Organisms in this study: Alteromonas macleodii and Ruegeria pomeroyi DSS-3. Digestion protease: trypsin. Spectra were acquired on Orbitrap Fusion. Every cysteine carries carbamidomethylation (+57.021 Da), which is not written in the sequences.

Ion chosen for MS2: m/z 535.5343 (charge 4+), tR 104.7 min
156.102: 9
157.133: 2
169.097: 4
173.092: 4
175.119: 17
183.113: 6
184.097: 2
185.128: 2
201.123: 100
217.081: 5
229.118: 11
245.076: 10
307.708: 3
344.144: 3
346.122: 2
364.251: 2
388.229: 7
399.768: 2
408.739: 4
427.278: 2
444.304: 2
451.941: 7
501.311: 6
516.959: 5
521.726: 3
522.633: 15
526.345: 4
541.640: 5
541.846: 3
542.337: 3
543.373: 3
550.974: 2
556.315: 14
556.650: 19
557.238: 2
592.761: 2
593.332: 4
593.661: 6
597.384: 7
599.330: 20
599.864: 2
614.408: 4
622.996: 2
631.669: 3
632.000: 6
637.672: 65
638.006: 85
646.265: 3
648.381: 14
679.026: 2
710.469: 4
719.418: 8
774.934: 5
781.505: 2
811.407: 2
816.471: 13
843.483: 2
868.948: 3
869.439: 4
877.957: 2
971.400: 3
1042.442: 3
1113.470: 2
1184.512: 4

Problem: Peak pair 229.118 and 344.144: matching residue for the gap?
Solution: A residue mass of 115.027, that of aspartate (D), matches the observed gap of 115.026.

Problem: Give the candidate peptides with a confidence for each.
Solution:
  DIDETPDRDAAAAALAVLRR (prob. 99%)

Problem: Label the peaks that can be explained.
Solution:
int AL-CO	157.133
y1	175.119
int AL	185.128
a2	201.123
int DE-CO	217.081
b2	229.118
int DE	245.076
y5++	307.708
b3	344.144
int DET	346.122
y6++	364.251
y7++	399.768
y3-NH3	427.278
y3	444.304
y13+++	451.941
y15+++	522.633
y4-NH3	526.345
y11++	541.846
y4	543.373
y16+++	556.315
y16+++ 13C	556.650
y5-NH3	597.384
y17+++	599.330
y5	614.408
y18+++	637.672
y18+++ 13C	638.006
y6-NH3	710.469
y15-NH3++	774.934
y7-NH3	781.505